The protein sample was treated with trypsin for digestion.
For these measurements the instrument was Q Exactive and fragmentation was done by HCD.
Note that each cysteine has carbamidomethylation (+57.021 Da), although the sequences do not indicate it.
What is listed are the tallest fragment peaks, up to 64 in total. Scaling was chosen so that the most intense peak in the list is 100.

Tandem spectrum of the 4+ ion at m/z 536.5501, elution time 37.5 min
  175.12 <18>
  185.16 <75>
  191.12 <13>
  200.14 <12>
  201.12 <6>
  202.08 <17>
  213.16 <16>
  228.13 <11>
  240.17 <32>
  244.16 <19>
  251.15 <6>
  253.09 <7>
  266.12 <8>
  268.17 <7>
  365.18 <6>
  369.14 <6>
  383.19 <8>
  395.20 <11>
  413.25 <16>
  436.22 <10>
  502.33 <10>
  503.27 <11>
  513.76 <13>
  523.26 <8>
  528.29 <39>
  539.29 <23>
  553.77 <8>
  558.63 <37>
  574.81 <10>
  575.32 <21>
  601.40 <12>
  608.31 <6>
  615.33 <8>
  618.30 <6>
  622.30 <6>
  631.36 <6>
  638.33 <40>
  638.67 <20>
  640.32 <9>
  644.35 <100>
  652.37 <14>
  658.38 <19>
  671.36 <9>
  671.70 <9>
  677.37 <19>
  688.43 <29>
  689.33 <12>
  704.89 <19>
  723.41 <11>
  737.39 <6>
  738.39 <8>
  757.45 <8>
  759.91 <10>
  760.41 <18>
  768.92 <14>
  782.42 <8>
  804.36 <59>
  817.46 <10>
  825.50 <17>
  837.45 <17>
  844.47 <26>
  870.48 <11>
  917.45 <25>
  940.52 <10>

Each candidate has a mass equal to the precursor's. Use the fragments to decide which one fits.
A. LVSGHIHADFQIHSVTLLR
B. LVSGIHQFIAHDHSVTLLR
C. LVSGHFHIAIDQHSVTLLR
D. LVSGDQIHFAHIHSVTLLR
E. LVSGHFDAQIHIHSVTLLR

B, LVSGIHQFIAHDHSVTLLR. Match counts for b and y ions: 11 for A, 18 for B, 10 for C, 10 for D and 10 for E.

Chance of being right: 99%
Identified fragments:
- 644.35: y17+++
- 185.16: a2
- 558.63: y14+++
- 688.43: y6
- 539.29: y9++
- 677.37: y18+++
- 704.89: y12++
- 760.41: y13-NH3++
- 175.12: y1
- 825.50: y7
- 837.45: y14++
- 413.25: y7++
- 213.16: b2
- 768.92: y13++
- 601.40: y5
- 395.20: int. SGIH
- 574.81: y10++
- 940.52: y8
- 502.33: y4
- 759.91: y13-H2O++
- 266.12: int. HQ
- 615.33: y16+++
- 253.09: int. HD
- 201.12: int. VT
- 251.15: int. IH
- 631.36: y11++